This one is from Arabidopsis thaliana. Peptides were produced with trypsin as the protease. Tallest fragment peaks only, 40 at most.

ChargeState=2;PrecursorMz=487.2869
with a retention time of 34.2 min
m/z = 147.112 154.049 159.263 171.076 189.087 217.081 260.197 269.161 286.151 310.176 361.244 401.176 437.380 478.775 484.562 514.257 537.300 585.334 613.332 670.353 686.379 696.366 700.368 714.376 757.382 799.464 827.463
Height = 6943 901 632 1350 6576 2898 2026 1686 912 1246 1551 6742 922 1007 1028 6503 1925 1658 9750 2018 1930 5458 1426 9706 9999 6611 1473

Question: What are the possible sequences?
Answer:
  REDLVTLK (0.99)

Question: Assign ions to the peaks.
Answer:
ion	m/z
y1	147.112
y2	260.197
y3	361.244
b2	286.151
b3	401.176
b4	514.257
b5	613.332
b6	714.376
b7	827.463
y7-H2O	799.464
b6-H2O	696.366
a5	585.334
a6	686.379
precursor-NH3 2+	478.775

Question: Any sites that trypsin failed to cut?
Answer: Missed sites: 1, after R1.

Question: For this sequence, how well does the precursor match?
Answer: With a calculated m/z of 487.2875, the error comes to -1.2 ppm.

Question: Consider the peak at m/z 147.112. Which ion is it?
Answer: The signal at m/z 147.112 is annotated y1: the last residue (K), charge 1+.

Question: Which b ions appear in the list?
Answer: b2, b3, b4, b5, b6 and b7.